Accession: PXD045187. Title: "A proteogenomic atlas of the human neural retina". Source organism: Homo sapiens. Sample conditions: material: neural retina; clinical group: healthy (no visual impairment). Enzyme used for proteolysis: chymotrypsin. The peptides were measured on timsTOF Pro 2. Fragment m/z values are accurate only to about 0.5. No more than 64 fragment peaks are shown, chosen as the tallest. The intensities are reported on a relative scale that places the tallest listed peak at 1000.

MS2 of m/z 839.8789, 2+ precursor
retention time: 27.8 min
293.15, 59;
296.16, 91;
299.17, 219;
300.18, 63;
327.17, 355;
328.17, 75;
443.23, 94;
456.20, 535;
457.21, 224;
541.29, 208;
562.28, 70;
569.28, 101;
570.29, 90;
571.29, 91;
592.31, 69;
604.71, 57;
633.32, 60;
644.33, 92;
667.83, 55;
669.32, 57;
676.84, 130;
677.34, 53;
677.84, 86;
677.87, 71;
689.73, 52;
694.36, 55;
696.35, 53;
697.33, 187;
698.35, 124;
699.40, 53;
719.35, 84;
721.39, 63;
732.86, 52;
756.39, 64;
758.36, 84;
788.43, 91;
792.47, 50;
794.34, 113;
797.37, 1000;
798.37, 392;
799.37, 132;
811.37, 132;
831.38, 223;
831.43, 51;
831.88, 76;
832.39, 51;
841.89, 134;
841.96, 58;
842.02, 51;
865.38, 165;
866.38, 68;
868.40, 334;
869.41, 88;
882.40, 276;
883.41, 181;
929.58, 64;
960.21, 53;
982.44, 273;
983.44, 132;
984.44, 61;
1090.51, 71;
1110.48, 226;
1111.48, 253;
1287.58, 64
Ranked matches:
1) YYEIQNAPEQACHL, probability 99%
Modifications: none | Calculated mass: 1677.7457 Da | Error: -1.5 ppm | Bonds covered: 9 of 13 | Taxon: Homo sapiens | Precursor neutral mass: 1677.743 Da | Stretches of unproven order: P8-E9, A11-L14
Matched peaks:
ion	m/z
a2	299.17
b2	327.17
y4	443.23
b3	456.20
b3 13C	457.21
a4	541.29
b4	569.28
y5	571.29
y12-H2O++	667.83
a5	669.32
y12++	676.84
b5	697.33
y13++	758.36
b6-NH3	794.34
y7	797.37
y7 13C	798.37
b6	811.37
b7-NH3	865.38
b7-NH3 13C	866.38
y8	868.40
y8 13C	869.41
b7	882.40
b7 13C	883.41
y9	982.44
y9 13C	983.44
b9-H2O	1090.51
y10	1110.48